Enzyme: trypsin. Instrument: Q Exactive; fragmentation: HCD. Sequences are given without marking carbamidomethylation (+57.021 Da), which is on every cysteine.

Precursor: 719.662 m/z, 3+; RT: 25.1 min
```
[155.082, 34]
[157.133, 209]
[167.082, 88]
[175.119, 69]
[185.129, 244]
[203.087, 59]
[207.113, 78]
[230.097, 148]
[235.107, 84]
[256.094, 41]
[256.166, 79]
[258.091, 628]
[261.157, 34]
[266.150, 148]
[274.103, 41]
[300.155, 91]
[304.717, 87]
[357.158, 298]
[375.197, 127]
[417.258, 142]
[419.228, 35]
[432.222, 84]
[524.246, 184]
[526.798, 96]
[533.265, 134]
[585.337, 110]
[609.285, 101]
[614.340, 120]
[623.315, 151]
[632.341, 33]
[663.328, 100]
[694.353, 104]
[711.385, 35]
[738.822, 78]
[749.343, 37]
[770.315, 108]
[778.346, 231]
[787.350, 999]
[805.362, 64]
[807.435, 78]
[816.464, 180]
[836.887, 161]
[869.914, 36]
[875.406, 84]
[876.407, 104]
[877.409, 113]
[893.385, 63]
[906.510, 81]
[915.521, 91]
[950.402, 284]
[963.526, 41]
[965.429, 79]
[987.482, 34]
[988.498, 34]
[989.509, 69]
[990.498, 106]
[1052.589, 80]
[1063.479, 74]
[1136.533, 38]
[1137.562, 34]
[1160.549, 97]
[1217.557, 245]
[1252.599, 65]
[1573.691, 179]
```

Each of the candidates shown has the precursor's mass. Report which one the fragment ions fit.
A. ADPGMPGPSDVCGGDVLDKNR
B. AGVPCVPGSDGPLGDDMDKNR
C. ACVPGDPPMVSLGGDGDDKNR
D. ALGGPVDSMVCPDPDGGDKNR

B
In terms of matched b and y ions, the counts are 2 for A, 15 for B, 3 for C and 3 for D.

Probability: 99%
Assignments: y15²⁺ = 787.350; VPC internal = 357.158; y8 = 950.402; y11 = 1217.557; y6 = 778.346; y15 = 1573.691; y16²⁺ = 836.887; y3 = 417.258; y11²⁺ = 609.285; y5 = 663.328; y10 = 1160.549; y18²⁺ = 965.429; y14²⁺ = 738.822; y9 = 1063.479; y1 = 175.119; y7 = 893.385